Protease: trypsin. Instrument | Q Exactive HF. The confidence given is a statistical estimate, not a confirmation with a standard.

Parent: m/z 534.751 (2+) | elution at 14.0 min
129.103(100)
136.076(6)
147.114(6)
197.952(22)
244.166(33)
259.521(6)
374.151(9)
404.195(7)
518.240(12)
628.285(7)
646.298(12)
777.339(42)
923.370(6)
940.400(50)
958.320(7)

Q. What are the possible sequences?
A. KYMQNC(+57.02)PK
Assignment confidence: confident, 99%

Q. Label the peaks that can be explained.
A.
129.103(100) y1-H2O+
136.076(6) immonium Y
147.114(6) y1+
197.952(22) ?
244.166(33) y2+
259.521(6) ?
374.151(9) internal MQN
404.195(7) y3+
518.240(12) y4+
628.285(7) ?
646.298(12) y5+
777.339(42) y6+
923.370(6) y7-NH3+
940.400(50) y7+
958.320(7) ?

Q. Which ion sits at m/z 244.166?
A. m/z 244.166 is y2+: the last 2 residues (PK), charge 1+.

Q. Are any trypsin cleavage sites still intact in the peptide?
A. 1 skipped, after K1.

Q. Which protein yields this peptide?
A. Mucin-5B (MUC5B, Q9HC84), residues 690 to 697.

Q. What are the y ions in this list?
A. y1, y2, y3, y4, y5, y6 and y7.